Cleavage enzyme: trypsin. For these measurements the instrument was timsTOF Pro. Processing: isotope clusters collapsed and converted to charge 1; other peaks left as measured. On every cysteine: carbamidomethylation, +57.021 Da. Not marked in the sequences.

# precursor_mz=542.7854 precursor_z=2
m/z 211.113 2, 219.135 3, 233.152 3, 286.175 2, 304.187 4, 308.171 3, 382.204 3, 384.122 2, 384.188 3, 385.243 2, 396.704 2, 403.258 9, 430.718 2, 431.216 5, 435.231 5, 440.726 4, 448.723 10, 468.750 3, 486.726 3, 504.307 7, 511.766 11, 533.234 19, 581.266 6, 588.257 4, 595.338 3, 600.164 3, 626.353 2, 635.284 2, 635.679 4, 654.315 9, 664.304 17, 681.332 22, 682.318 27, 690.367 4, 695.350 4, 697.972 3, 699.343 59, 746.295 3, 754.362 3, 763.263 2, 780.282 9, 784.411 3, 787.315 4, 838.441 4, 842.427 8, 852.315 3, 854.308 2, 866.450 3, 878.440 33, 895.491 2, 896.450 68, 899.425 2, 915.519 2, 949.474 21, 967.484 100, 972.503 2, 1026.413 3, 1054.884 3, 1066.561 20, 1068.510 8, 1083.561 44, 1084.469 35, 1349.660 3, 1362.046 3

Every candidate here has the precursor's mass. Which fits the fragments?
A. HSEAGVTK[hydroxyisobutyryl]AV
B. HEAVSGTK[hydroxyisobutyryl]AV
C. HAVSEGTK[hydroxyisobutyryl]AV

C

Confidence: 90%
Fragment ions: 403.26 -> y3+, 504.31 -> y4+, 690.37 -> y6+, 308.17 -> b3+, 581.27 -> b6+, 682.32 -> b7+, 896.45 -> b8+, 448.72 -> b8++, 967.48 -> b9+, 385.24 -> y3-H2O+, 664.30 -> b7-H2O+, 878.44 -> b8-H2O+, 949.47 -> b9-H2O+, 286.18 -> internal-K[hydroxyisobutyryl]A